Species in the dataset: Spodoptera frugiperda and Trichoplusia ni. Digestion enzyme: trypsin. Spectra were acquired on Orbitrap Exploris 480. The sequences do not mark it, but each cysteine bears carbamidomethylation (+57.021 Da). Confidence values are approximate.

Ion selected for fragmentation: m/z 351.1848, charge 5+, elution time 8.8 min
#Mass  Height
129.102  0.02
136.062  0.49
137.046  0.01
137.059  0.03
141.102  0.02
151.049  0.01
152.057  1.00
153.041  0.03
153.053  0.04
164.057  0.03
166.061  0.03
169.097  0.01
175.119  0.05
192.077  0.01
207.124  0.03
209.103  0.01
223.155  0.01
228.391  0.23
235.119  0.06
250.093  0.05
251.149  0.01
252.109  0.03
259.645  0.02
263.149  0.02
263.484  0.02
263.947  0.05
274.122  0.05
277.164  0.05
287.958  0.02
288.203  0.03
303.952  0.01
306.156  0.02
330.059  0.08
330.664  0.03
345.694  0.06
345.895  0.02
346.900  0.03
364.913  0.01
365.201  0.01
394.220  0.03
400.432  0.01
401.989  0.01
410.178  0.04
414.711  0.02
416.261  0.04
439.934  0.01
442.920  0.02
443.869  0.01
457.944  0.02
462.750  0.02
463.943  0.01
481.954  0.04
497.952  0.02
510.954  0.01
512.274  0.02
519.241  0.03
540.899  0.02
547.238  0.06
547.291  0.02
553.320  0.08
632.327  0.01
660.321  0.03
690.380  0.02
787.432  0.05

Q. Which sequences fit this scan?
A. HNSAHIPAHPHHQLR
Confidence: 0.99

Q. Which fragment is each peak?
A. 175.119 = y1; 252.109 = b2; 263.149 = y6^3; 274.122 = b5^2; 277.164 = y4^2; 288.203 = y2; 306.156 = internal PAH; 330.664 = b6^2; 345.694 = y5^2; 394.220 = y6^2; 410.178 = b4; 414.711 = b8^2; 416.261 = y3; 462.750 = y7^2; 519.241 = a5; 547.238 = b5; 553.320 = y4; 632.327 = a6; 660.321 = b6; 690.380 = y5; 787.432 = y6

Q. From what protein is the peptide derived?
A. Protein lingerer isoform X1 (LOC118279234, A0A9R0DW11, Spodoptera frugiperda), residues 288 to 302; number of other genes with the same peptide: 1.